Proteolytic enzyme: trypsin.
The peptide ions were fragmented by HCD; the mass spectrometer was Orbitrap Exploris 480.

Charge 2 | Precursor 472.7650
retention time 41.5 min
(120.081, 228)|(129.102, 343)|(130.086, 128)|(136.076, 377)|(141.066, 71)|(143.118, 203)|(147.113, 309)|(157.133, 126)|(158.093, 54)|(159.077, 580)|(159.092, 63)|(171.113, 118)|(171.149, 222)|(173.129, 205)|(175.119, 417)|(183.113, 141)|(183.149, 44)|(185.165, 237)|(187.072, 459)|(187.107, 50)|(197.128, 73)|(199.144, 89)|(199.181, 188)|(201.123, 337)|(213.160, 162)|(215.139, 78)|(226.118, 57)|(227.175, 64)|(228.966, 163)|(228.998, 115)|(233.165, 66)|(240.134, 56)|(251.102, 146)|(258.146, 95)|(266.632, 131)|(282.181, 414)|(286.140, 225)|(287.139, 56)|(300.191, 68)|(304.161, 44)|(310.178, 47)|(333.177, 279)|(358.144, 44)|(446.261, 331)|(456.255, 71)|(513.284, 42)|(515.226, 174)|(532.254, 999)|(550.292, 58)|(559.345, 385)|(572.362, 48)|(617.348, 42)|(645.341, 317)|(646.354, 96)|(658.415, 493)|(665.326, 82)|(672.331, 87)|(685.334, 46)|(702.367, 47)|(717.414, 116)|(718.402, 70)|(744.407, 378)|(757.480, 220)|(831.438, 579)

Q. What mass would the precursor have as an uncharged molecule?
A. 943.515 Da [(m/z − 1.00728) × 2].

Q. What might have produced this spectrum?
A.
1) ISVIPMER (99%)

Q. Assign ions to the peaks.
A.
mz,ion
158.093,y1-NH3
173.129,a2
175.119,y1
183.113,b2-H2O
201.123,b2
266.632,y4²⁺
282.181,b3-H2O
300.191,b3
304.161,y2
358.144,internal PME
515.226,y4-NH3
532.254,y4
645.341,y5
744.407,y6
831.438,y7

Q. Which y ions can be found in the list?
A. y1, y2, y4, y5, y6 and y7.